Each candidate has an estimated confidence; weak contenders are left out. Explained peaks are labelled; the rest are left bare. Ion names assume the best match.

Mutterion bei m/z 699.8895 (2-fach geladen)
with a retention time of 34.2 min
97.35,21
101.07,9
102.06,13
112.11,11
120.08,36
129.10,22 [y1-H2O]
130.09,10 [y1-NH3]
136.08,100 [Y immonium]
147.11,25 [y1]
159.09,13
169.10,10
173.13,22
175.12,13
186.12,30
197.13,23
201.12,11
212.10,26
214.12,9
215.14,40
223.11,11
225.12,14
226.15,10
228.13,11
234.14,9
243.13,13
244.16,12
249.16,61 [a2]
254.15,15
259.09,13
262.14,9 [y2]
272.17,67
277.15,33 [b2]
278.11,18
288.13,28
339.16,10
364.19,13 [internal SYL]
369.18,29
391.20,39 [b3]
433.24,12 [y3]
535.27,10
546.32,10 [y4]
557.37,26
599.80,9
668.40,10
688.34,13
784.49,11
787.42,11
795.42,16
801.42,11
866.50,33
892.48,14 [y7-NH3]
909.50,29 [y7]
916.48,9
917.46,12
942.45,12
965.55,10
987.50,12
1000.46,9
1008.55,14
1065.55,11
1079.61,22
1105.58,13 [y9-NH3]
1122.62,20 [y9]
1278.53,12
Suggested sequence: LYNVSYLLK(+43.01)DK
P(correct): 90%
Mods: carbamylation on K9
Chemical formula: C65H103N15O19
Mass error: +6.4 ppm
Share of listed intensity explained: 33%
Backbone bonds with an ion: 7 of 10

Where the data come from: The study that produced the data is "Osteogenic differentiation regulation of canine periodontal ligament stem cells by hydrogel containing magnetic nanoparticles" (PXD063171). Sample: Canis lupus lupus. Cleaved with trypsin. The peptides were measured on Q Exactive.